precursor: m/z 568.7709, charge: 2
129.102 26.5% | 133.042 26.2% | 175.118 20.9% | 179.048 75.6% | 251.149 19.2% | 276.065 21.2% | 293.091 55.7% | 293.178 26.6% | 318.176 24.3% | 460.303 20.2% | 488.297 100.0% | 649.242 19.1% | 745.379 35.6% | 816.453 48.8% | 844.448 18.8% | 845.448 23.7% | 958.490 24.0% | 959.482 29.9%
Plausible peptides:
- FRALPC[Carbamidomethyl]VNC[Carbamidomethyl]	near certain
Modifications: carbamidomethylation on C6 and carbamidomethylation on C9
Molecular formula: C48H77N15O13S2
Calculated monoisotopic mass: 1135.5267 Da
Error: +0.5 ppm
Backbone bonds with an ion: 5 of 8
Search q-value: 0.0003
Observed mass: 1135.527 Da
Peak labels: 133.042: imm. C(cam) | 179.048: y1 | 276.065: y2-NH3 | 293.091: y2 | 293.178: b5 2+ | 460.303: a4 | 488.297: b4 | 649.242: y5 | 745.379: b6 | 816.453: a7 | 844.448: b7 | 958.490: b8

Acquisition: Digestion of the proteins employed trypsin. Spectra were acquired on Orbitrap Astral.